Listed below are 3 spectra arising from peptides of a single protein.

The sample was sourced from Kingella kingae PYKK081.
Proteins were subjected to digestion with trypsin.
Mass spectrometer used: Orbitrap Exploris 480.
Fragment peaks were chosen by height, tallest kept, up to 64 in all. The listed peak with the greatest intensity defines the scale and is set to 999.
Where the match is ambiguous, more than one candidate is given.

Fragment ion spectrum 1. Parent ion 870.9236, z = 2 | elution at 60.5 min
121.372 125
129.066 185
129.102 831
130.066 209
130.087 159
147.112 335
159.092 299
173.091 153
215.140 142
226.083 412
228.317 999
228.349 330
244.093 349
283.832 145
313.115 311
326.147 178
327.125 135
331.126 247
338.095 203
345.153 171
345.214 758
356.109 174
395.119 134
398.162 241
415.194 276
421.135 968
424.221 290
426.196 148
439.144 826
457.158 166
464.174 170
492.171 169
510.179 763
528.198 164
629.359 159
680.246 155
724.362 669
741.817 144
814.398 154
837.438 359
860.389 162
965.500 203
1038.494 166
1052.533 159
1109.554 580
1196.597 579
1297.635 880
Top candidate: GADSITSGSGALGGSVNYK
Reliability: near certain, 99%
Explained peaks: {"129.07": "b2", "129.10": "y1-H2O", "130.09": "y1-NH3", "147.11": "y1", "226.08": "b3-H2O", "244.09": "b3", "313.12": "b4-H2O", "331.13": "b4", "424.22": "y3", "426.20": "b5-H2O", "724.36": "y7", "837.44": "y8", "965.50": "y10", "1052.53": "y11", "1109.55": "y12", "1196.60": "y13", "1297.64": "y14"}

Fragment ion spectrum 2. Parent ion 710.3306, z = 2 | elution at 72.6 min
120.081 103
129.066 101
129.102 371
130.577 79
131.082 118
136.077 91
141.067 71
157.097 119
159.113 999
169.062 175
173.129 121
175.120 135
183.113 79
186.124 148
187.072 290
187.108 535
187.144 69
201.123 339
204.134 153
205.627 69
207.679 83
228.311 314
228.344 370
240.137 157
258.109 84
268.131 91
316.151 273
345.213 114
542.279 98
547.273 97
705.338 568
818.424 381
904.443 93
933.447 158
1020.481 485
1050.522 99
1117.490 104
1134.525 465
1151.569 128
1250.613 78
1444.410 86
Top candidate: EGVNSDIYYGFR
Reliability: near certain, 99%
Explained peaks: {"120.08": "immonium F", "136.08": "immonium Y", "169.06": "b2-H2O", "175.12": "y1", "187.07": "b2", "268.13": "b3-H2O", "542.28": "y4", "705.34": "y5", "818.42": "y6", "933.45": "y7", "1020.48": "y8", "1117.49": "y9-NH3", "1134.53": "y9"}
Likely interfering peptide: SVEVGAEGTGAAGTGKITVTFNNKVEDGK, 4+, precursor 709.86. Ions: b2 187.11, y2 204.13, b3 316.15, y5 547.27, y9 1050.52, y10 1151.57

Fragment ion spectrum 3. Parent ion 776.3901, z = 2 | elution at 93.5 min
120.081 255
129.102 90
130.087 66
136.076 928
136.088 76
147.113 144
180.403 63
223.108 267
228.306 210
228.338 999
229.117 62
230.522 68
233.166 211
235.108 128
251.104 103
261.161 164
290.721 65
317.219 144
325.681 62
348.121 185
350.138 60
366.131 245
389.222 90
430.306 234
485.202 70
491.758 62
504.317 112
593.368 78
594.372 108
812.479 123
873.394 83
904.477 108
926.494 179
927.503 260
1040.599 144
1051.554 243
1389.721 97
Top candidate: YSDFIDFAYIGLK
Reliability: near certain, 99%
Explained peaks: {"120.08": "immonium F", "129.10": "y1-H2O", "130.09": "y1-NH3", "136.08": "immonium Y", "147.11": "y1", "223.11": "a2", "229.12": "internal ID", "233.17": "internal FI-CO", "235.11": "internal AY", "251.10": "b2", "261.16": "internal FI", "317.22": "y3", "348.12": "b3-H2O", "350.14": "internal SDF", "366.13": "b3", "430.31": "y4", "593.37": "y5", "926.49": "y8"}

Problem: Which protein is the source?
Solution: Heme-repressible hemoglobin-binding protein (hgpA, A0AAX2J340).

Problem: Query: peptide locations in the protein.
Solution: GADSITSGSGALGGSVNYK (142-160), EGVNSDIYYGFR (366-377), YSDFIDFAYIGLK (582-594).

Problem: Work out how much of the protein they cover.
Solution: 44 of the 800 residues, or 6%.